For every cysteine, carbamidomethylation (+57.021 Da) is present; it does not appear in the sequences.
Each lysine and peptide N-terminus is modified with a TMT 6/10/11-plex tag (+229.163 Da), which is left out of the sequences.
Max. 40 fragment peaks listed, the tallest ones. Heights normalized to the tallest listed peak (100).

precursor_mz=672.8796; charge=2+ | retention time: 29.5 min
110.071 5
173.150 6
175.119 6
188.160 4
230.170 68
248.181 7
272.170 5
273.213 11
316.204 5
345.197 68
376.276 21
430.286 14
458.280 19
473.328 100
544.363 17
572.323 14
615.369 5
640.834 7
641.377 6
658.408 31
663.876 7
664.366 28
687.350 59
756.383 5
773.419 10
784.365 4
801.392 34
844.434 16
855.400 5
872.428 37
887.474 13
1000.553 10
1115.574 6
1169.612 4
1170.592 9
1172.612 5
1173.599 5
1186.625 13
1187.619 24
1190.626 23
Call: DINDNAPK
Conf.: 99%
Modified residues: only the fixed ones | Chemical formula: C52[13C]8H99N13[15N]2O19 | Theoretical neutral mass: 1343.7451 Da | Precursor mass error: -0.3 ppm | Share of listed intensity explained: 78% | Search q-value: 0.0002 | Order taken from the database: none
Peak annotations: 376.28 (y1), 473.33 (y2), 544.36 (y3), 658.41 (y4), 887.47 (y6), 1000.55 (y7), 345.20 (b1), 458.28 (b2), 572.32 (b3), 687.35 (b4), 801.39 (b5), 872.43 (b6), 641.38 (y4-NH3), 784.37 (b5-NH3), 855.40 (b6-NH3), 430.29 (a2), 844.43 (a6), 663.88 (precursor-H2O 2+), 664.37 (precursor-NH3 2+), 230.17 (intact tag)

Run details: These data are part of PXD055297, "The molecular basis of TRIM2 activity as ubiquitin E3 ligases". Organisms in this study: Homo sapiens and Mus musculus. Digest: trypsin. Fragmentation type: HCD.